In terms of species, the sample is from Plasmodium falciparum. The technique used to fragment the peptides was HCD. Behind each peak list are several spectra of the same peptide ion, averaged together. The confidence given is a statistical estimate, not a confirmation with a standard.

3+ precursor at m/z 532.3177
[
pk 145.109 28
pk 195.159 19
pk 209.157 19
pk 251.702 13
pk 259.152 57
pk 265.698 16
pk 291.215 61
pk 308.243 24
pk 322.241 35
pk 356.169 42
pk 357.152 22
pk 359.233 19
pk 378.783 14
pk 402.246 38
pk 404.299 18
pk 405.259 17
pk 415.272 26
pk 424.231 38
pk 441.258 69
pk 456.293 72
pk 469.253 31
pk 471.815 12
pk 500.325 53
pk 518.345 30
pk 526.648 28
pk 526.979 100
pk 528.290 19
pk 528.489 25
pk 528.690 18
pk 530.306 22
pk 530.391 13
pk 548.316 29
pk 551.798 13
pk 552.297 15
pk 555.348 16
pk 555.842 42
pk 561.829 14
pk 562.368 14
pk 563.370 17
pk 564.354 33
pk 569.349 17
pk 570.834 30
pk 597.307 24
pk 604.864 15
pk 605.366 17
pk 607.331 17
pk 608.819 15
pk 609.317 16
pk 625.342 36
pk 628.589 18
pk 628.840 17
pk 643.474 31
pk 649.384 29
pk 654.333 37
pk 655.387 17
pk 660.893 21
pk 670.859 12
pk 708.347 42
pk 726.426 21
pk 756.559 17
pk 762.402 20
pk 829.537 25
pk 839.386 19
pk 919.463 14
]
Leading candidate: (+144.10)-K(+144.10)ILLMC(+57.02)EQK(+144.10)
Confidence: high, 99%
Molecular formula: C62[13C]9H127N16[15N]3O17S2
Theoretical neutral mass: 1593.9312 Da
Share of listed intensity explained: 22%
Bond coverage: 7 of 8
Stretches of unproven order: E7-Q8
Matched peaks:
[
pk 145.109 28 "cleaved tag"
pk 195.159 19 "unassigned"
pk 209.157 19 "b1++"
pk 251.702 13 "unassigned"
pk 259.152 57 "unassigned"
pk 265.698 16 "b2++"
pk 291.215 61 "y1"
pk 308.243 24 "unassigned"
pk 322.241 35 "b3++"
pk 356.169 42 "unassigned"
pk 357.152 22 "unassigned"
pk 359.233 19 "unassigned"
pk 378.783 14 "b4++"
pk 402.246 38 "y2-NH3"
pk 404.299 18 "unassigned"
pk 405.259 17 "unassigned"
pk 415.272 26 "unassigned"
pk 424.231 38 "unassigned"
pk 441.258 69 "unassigned"
pk 456.293 72 "unassigned"
pk 469.253 31 "unassigned"
pk 471.815 12 "unassigned"
pk 500.325 53 "unassigned"
pk 518.345 30 "unassigned"
pk 526.648 28 "unassigned"
pk 526.979 100 "unassigned"
pk 528.290 19 "unassigned"
pk 528.489 25 "unassigned"
pk 528.690 18 "unassigned"
pk 530.306 22 "y3-H2O"
pk 530.391 13 "b2"
pk 548.316 29 "y3"
pk 551.798 13 "unassigned"
pk 552.297 15 "unassigned"
pk 555.348 16 "unassigned"
pk 555.842 42 "unassigned"
pk 561.829 14 "unassigned"
pk 562.368 14 "unassigned"
pk 563.370 17 "unassigned"
pk 564.354 33 "unassigned"
pk 569.349 17 "unassigned"
pk 570.834 30 "unassigned"
pk 597.307 24 "unassigned"
pk 604.864 15 "unassigned"
pk 605.366 17 "unassigned"
pk 607.331 17 "unassigned"
pk 608.819 15 "unassigned"
pk 609.317 16 "unassigned"
pk 625.342 36 "unassigned"
pk 628.589 18 "unassigned"
pk 628.840 17 "unassigned"
pk 643.474 31 "b3"
pk 649.384 29 "unassigned"
pk 654.333 37 "unassigned"
pk 655.387 17 "unassigned"
pk 660.893 21 "unassigned"
pk 670.859 12 "unassigned"
pk 708.347 42 "y4"
pk 726.426 21 "unassigned"
pk 756.559 17 "b4"
pk 762.402 20 "unassigned"
pk 829.537 25 "unassigned"
pk 839.386 19 "y5"
pk 919.463 14 "unassigned"
]